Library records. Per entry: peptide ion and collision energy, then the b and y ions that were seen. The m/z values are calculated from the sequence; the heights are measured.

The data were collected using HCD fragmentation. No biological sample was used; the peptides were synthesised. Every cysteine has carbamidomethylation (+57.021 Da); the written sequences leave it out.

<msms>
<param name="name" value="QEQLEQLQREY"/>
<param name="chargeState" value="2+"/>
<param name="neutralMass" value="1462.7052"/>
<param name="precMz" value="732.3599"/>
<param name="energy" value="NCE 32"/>
<peak_mz>182.0812 258.1085 311.1237 386.1670 467.2249 499.2511 595.2834 628.2937 641.8229 708.3675 836.4261 869.4363 965.4687 1078.5527 1153.5961 1206.6113 1335.6539</peak_mz>
<RelativeIntensity>54 358 13 286 437 65 538 23 88 517 779 21 1000 594 20 379 58</RelativeIntensity>
<ion>"y(1)" "b(2)" "y(2)" "b(3)" "y(3)" "b(4)" "y(4)" "b(5)" "b(10)²⁺" "y(5)" "y(6)" "b(7)" "y(7)" "y(8)" "b(9)" "y(9)" "y(10)"</ion>
</msms>

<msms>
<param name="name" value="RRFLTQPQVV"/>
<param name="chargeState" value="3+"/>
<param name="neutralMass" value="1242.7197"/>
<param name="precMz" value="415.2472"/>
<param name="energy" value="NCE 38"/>
<peak_mz>118.0863 157.1084 217.1547 230.6426 337.7085 345.2133 401.7378 442.2660 450.2641 514.2934 674.4097 802.4683</peak_mz>
<RelativeIntensity>556 31 78 38 332 25 1000 38 267 353 85 134</RelativeIntensity>
<ion>"y(1)" "b(2)²⁺" "y(2)" "b(3)²⁺" "b(5)²⁺" "y(3)" "b(6)²⁺" "y(4)" "b(7)²⁺" "b(8)²⁺" "b(5)" "b(6)"</ion>
</msms>

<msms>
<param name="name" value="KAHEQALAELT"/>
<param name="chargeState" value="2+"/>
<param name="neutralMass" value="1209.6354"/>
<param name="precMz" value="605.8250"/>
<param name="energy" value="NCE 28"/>
<peak_mz>120.0655 200.1394 233.1496 333.1719 337.1983 389.7140 425.2325 466.2408 489.7538 546.2958 594.2994 665.3365 778.4206 849.4577 978.5003 1091.5844</peak_mz>
<RelativeIntensity>210 30 282 31 45 108 315 27 1000 374 50 91 222 230 725 103</RelativeIntensity>
<ion>"y(1)" "b(2)" "y(2)" "b(6)²⁺" "b(3)" "b(7)²⁺" "b(8)²⁺" "b(4)" "b(9)²⁺" "b(10)²⁺" "b(5)" "b(6)" "b(7)" "b(8)" "b(9)" "b(10)"</ion>
</msms>

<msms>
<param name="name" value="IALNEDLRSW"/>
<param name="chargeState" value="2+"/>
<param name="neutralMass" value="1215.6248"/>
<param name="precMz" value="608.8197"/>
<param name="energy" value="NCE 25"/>
<peak_mz>185.1284 205.0972 292.1292 298.2125 403.1956 412.2554 448.2303 460.2170 463.2587 506.7747 516.7591 541.2980 552.2776 561.3143 656.3250 676.3413 769.4091 805.3839 919.4268 925.5101 1012.5422 1032.5109 1103.5480</peak_mz>
<RelativeIntensity>1000 91 183 217 4 84 203 74 20 35 562 50 80 260 45 351 11 365 773 83 40 570 298</RelativeIntensity>
<ion>"b(2)" "y(1)" "y(2)" "b(3)" "y(6)²⁺" "b(4)" "y(3)" "y(7)²⁺" "b(8)²⁺" "b(9)²⁺" "y(8)²⁺" "b(5)" "y(9)²⁺" "y(4)" "b(6)" "y(5)" "b(7)" "y(6)" "y(7)" "b(8)" "b(9)" "y(8)" "y(9)"</ion>
</msms>

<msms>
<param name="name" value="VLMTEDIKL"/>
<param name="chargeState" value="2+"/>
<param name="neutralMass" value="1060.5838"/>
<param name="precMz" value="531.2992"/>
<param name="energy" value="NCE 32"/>
<peak_mz>132.1019 213.1598 260.1969 344.2002 373.2809 488.3079 617.3505 718.3981 849.4387 962.5227</peak_mz>
<RelativeIntensity>124 625 359 25 185 66 143 409 1000 234</RelativeIntensity>
<ion>"y(1)" "b(2)" "y(2)" "b(3)" "y(3)" "y(4)" "y(5)" "y(6)" "y(7)" "y(8)"</ion>
</msms>